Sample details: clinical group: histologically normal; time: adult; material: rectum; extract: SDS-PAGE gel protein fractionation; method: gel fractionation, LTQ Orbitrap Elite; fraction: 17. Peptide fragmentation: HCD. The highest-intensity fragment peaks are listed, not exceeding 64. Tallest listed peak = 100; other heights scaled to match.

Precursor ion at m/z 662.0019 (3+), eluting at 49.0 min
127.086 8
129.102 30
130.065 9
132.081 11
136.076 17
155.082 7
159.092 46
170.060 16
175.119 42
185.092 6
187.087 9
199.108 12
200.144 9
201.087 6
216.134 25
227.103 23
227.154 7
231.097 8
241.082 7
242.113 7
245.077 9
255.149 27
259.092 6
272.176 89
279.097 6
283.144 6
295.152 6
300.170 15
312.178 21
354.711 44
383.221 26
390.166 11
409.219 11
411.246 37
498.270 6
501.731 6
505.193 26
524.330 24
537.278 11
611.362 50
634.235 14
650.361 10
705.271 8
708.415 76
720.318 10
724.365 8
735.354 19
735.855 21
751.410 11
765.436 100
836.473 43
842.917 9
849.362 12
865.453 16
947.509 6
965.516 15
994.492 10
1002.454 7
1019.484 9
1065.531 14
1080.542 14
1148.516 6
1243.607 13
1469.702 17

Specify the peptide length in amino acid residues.
17 residues long.

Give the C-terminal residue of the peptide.
Arginine, R.

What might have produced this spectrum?
WISKPEYDEAGPSIVHR (prob. 0.99)

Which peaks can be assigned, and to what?
y7 at 765.436; a2 at 272.176; y6 at 708.415; y5 at 611.362; Imm-W at 159.092; y6++ at 354.711; y8 at 836.473; y1 at 175.119; y3 at 411.246; int(PEYD) at 505.193; y7++ at 383.221; int(SK) at 216.134; y4 at 524.330; int(PE) at 227.103; y2 at 312.178; y13++ iso1 at 735.855; y13++ at 735.354; Imm-Y at 136.076; y13 at 1469.702; b2 at 300.170; y9 at 965.516; y10 at 1080.542; int(PEYDE) at 634.235; y11 at 1243.607; int(PE-CO) at 199.108; int(PEY) at 390.166; y15++ at 842.917; int(DE) at 245.077; b8 at 1019.484; int(GP-CO) at 127.086; int(PEYDEA) at 705.271; b6-NH3 at 724.365; int(GP) at 155.082; int(GPS) at 242.113; b8-NH3 at 1002.454; int(EA) at 201.087; y9-H2O at 947.509; y2-NH3 at 295.152; b9 at 1148.516; b4-NH3 at 498.270; int(YD) at 279.097; int(PS) at 185.092; b8-NH3++ at 501.731

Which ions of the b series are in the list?
b2, b8 and b9.

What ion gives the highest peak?
The ion at m/z 765.436 is y7, corresponding to the last 7 residues (GPSIVHR), charge 1+.

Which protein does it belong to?
Actin, gamma-enteric smooth muscle (ACTG2, P63267), residues 357 to 373.